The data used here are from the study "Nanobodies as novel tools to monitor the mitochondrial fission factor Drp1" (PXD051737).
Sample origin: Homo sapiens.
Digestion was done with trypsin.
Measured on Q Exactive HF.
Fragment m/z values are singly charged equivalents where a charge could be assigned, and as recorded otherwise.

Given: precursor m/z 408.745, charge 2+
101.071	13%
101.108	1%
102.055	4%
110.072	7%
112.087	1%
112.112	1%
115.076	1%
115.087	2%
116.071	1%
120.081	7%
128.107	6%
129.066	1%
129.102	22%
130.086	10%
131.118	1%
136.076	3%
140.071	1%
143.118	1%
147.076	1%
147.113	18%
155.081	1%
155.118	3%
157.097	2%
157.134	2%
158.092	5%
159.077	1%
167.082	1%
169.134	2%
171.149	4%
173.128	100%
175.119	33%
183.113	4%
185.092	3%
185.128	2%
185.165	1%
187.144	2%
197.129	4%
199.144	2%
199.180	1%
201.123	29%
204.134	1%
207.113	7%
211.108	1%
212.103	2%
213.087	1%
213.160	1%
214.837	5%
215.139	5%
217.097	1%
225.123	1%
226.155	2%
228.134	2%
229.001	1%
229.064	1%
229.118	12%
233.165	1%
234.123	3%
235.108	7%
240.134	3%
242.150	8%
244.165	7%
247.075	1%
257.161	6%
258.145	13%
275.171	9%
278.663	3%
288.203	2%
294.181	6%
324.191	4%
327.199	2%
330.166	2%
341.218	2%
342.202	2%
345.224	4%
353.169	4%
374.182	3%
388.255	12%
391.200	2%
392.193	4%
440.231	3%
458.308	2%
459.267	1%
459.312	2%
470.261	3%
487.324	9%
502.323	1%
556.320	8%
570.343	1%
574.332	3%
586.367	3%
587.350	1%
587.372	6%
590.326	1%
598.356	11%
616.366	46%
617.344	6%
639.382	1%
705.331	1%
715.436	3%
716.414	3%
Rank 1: SIEVLQK, 45%; TVEVLQK, 15%; ISEVLQK, 5%
More than one peptide fits the precursor and some of the fragments.
Observed mass: 815.475 Da
Explained peaks, assuming the first: imm(Q) = 101.071, imm(K) = 101.108, imm(E) = 102.055, y(1)-H2O = 129.102, y(1)-NH3 = 130.086, y(1) = 147.113, a(2) = 173.128, b(2)-H2O = 183.113, internal VL-CO = 185.165, b(2) = 201.123, internal EV-H2O = 211.108, internal VL = 213.160, internal EV = 229.118, internal LQ = 242.150, y(4)²⁺ = 244.165, y(2)-H2O = 257.161, y(2)-NH3 = 258.145, y(2) = 275.171, internal IEV-H2O = 324.191, b(3) = 330.166, internal VLQ = 341.218, internal IEV = 342.202, y(3) = 388.255, internal EVLQ = 470.261, y(4) = 487.324, y(5)-H2O = 598.356, y(5) = 616.366